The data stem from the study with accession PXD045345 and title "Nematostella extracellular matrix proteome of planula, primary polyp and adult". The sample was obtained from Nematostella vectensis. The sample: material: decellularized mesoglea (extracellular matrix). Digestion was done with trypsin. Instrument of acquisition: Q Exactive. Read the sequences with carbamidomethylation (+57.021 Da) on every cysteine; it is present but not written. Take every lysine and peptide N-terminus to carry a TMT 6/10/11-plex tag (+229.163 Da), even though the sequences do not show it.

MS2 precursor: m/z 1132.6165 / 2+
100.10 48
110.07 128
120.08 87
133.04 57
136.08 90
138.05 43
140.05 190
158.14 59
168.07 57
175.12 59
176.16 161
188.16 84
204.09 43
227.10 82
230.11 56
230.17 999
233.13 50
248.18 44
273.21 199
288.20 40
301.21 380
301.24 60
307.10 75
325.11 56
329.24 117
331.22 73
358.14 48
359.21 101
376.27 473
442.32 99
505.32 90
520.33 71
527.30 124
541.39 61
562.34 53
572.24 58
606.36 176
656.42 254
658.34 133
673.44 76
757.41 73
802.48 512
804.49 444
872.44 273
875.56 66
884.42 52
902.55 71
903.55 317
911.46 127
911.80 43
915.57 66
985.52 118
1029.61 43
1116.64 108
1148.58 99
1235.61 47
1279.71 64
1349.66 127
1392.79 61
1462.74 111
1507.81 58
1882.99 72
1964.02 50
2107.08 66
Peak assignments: [(376.27, "y1"), (505.32, "y2"), (606.36, "y3"), (802.48, "y5"), (915.57, "y6"), (1029.61, "y7"), (1116.64, "y8"), (1279.71, "y9"), (1392.79, "y10"), (1507.81, "y11"), (1964.02, "y15"), (301.21, "b1"), (527.30, "b3"), (658.34, "b4"), (757.41, "b5"), (872.44, "b6"), (985.52, "b7"), (1148.58, "b8"), (1235.61, "b9"), (1349.66, "b10"), (1462.74, "b11"), (273.21, "a1"), (227.10, "internal-PE"), (358.14, "internal-PEM"), (572.24, "internal-PEMVD"), (136.08, "immonium Y"), (230.17, "whole tag")]
Rank 1: APEMVDLYSNLPVTEK
How sure: 99%
Modifications: only the fixed ones
Calculated monoisotopic mass: 2263.2176 Da
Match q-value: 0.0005
Protein's organism: Nematostella vectensis
Stretches of unproven order: P2-E3, P12-V13